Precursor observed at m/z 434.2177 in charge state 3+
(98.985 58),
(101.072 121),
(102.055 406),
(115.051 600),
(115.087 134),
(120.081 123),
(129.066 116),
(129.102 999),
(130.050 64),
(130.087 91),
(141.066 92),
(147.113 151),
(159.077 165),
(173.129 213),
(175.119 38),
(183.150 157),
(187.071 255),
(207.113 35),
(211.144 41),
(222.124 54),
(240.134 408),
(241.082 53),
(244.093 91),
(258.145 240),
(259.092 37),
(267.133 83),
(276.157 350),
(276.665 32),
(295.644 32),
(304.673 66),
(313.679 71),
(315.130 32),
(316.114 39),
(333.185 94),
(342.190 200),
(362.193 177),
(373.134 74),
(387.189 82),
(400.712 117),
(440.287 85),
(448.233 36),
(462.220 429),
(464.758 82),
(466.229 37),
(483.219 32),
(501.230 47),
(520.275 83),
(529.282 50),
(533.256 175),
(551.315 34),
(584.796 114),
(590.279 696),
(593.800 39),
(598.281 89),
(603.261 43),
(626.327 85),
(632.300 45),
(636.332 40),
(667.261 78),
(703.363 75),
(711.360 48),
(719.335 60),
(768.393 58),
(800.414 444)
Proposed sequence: GGEEKPIGAGEEK (99%)
Modifications: none | Error: +0.5 ppm | Precursor neutral mass: 1299.631 Da | Order not fixed by the main ion series: G10-E11
Peaks accounted for:
147.113  y1
276.157  y2
462.220  y4
533.256  y5
267.133  y5 2+
590.279  y6
295.644  y6 2+
703.363  y7
800.414  y8
400.712  y8 2+
464.758  y9 2+
529.282  y10 2+
593.800  y11 2+
115.051  b2
244.093  b3
373.134  b4
501.230  b5
598.281  b6
711.360  b7
768.393  b8
129.102  y1-H2O
130.087  y1-NH3
258.145  y2-H2O
387.189  y3-H2O
520.275  y10-H2O 2+
584.796  y11-H2O 2+
483.219  b5-H2O
101.072  int(GA-CO)
129.066  int(GA)
159.077  int(GE-CO)
183.150  int(PI-CO)
187.071  int(GE)
211.144  int(PI)
241.082  int(EE-H2O)
259.092  int(EE)
315.130  int(GAGE)
316.114  int(GEE)
102.055  imm E

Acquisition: The sample was prepared from Homo sapiens. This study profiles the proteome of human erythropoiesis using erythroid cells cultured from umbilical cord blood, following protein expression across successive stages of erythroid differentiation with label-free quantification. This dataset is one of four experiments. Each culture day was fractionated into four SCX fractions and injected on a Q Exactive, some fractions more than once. Conditions of this sample: material: erythroid cells differentiated from umbilical cord blood; fraction: SCX fraction 2; method: label-free, Q Exactive. Fragmentation mode: HCD.